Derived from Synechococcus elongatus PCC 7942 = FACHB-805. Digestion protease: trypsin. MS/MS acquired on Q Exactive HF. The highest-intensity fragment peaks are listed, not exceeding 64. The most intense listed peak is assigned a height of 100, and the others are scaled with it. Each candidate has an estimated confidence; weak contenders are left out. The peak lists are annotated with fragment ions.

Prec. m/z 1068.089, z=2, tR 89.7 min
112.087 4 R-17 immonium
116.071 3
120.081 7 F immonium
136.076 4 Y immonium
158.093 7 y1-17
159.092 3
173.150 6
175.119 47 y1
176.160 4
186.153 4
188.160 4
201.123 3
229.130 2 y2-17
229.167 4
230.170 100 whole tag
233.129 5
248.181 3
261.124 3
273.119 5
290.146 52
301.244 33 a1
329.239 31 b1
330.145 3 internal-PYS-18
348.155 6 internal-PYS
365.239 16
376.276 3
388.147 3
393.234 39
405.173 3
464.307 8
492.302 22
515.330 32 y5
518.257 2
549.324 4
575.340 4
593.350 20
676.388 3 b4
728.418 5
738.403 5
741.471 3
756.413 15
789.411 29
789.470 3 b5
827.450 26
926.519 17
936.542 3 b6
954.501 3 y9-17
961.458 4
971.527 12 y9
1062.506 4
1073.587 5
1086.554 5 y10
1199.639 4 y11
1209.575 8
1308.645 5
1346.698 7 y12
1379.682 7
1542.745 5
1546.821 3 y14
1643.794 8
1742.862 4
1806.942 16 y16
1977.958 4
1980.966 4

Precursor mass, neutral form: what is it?
2134.163 Da; that is (m/z − 1.00728) times 2.

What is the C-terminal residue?
Arginine, i.e. R.

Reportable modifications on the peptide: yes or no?
Yes, record a TMT 6/10/11-plex tag on the N-terminus.

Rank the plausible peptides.
[TMT6plex]-VPYSLFIDQVNDGLVAR (0.95)
Further peaks fit a co-eluting peptide: [TMT6plex]-YVTYAVFTGDASILDDR [z=2] - 290.146 y2 | 405.173 y3 | 492.302 b2 | 518.257 y4 | 593.350 b3 | 756.413 b4 | 789.411 y7 | 827.450 b5 | 926.519 b6 | 961.458 y9 | 1062.506 y10 | 1073.587 b7 | 1209.575 y11 | 1308.645 y12 | 1379.682 y13 | 1542.745 y14 | 1643.794 y15 | 1742.862 y16